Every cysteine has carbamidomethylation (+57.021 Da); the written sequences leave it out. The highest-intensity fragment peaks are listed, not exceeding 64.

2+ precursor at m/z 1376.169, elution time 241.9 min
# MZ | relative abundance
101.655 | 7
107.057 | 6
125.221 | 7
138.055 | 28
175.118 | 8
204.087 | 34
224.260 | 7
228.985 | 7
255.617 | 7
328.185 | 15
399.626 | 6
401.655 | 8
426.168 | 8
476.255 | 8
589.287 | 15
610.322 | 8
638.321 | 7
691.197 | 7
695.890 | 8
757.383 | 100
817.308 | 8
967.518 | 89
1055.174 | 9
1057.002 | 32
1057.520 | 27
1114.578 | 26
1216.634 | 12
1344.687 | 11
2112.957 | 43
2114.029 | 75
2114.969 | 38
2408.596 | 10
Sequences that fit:
* IVDFYPEDNNSLQTFPIPAAEVDR via the M+1 peak	low
* IVDFYPEDNNSLQ[Deamidated]TFPIPAAEVDR	very low
* IVDFYPEDN[Deamidated]NSLQTFPIPAAEVDR	very low
* IVDFYPEDNN[Deamidated]SLQTFPIPAAEVDR	very low
Source protein: Nuclear receptor 2C2-associated protein (NR2C2AP, Q86WQ0); Position in protein: 89-112
Matched peaks for the first candidate: 175.12: y1; 589.29: y5; 757.38: y7; 967.52: y9; 1114.58: y10; 1057.00: y19^2; 328.19: b3; 638.32: b5; 610.32: a5

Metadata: Organism: Homo sapiens. The proteins underwent trypsin digestion. MS2 fragmentation method: HCD.